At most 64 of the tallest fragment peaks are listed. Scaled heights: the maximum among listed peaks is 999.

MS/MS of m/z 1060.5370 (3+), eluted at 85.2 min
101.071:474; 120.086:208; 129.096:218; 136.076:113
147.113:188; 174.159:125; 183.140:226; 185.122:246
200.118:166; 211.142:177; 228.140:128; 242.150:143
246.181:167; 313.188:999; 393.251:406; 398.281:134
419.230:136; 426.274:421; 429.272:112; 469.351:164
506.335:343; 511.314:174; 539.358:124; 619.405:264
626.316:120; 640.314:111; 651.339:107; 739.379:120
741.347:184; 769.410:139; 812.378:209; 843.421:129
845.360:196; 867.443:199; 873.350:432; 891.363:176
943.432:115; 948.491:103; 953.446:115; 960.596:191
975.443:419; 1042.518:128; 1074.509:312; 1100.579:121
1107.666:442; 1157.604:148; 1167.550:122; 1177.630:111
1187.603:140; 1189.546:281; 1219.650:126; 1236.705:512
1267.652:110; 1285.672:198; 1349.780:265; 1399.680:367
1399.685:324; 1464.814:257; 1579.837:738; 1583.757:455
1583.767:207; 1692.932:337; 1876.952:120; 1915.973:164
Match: GFLTPNLWEVQPLTPSPLDVYADYASASK, good
Mods: none
Elemental formula: C148H219N33O45
Theoretical neutral mass: 3178.5863 Da
Bond coverage: 12 of 28
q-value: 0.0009
Precursor neutral mass: 3178.589 Da
Peptide ends: one end was not made by the enzyme
Fragment matches:
147.113 y1
626.316 y6
741.347 y7
812.378 y8
975.443 y9
1074.509 y10
1189.546 y11
1399.680 y13
1583.757 y15
419.230 b4
1157.604 b10
1285.672 b11
1876.952 y18-H2O
1267.652 b11-H2O
1579.837 b14-NH3
640.314 int PNLWE
739.379 int PNLWEV
101.071 Imm-Q
136.076 Imm-Y

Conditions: Digestion protease: trypsin.